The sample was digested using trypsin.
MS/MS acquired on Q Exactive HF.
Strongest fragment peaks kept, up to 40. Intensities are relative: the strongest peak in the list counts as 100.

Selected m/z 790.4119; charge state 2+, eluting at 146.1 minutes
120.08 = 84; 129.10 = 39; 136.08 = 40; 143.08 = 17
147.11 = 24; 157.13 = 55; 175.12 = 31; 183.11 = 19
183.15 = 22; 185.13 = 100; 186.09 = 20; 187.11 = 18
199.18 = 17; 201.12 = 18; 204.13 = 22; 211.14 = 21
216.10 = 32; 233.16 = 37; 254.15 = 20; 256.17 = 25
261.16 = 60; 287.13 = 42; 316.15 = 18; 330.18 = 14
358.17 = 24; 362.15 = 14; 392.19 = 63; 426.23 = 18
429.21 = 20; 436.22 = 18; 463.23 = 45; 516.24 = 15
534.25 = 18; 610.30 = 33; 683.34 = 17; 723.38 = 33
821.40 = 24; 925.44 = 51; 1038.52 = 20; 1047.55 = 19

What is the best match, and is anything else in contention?
IAATNAISDIFAMGGK (0.99)

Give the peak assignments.
y1 147.11
y2 204.13
y3 261.16
y4 392.19
y5 463.23
y6 610.30
y7 723.38
y9 925.44
y10 1038.52
b2 185.13
b3 256.17
y1-H2O 129.10
y2-NH3 187.11
y8-NH3 821.40
a2 157.13
int AA 143.08
int IS-H2O 183.11
int NA 186.09
int IS 201.12
int TN 216.10
int ATN 287.13
int ISD 316.15
int AATN 358.17
imm(F) 120.08

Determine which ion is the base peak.
The signal at m/z 185.13 corresponds to b2, namely the first 2 residues (IA), charge 1+.

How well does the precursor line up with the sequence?
Calculated m/z: 790.4111; error: +1.1 ppm.